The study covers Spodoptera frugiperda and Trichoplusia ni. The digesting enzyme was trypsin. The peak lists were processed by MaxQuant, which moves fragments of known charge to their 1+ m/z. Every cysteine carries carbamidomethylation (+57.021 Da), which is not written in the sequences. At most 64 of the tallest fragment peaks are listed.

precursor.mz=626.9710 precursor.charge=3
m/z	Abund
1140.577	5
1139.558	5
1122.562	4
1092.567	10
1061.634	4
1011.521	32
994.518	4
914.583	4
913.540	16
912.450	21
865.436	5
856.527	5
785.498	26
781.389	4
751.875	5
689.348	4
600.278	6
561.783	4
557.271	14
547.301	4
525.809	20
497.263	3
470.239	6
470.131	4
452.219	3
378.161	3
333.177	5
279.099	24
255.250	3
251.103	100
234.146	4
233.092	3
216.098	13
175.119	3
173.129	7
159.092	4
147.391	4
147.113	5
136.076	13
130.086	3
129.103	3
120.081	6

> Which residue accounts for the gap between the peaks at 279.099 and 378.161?
The separation is 99.062, consistent with valine (V) at residue mass 99.068.

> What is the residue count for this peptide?
The peptide has 16 residues.

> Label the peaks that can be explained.
147.113	y1 +K
333.177	y3 +AD
470.239	y4 +H
557.271	y5 +S
912.450	y8 +NQL
1011.521	y9 +V
1139.558	y10 +Q
279.099	b2 +DY
378.161	b3 +V
129.103	y1-H2O
130.086	y1-NH3
452.219	y4-H2O
781.389	y7-NH3
497.263	y9-H2O^2
1122.562	y10-NH3
561.783	y10-NH3^2
251.103	a2
216.098	internal-TN
120.081	immonium F
136.076	immonium Y

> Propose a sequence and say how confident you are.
{"DYVTNFQVNQLSHADK": "confident"}

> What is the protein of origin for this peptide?
Uncharacterized protein LOC113505122 (LOC113505122, A0A7E5WRP0, Trichoplusia ni), residues 1145 to 1160; it is shared, with other genes numbering 1.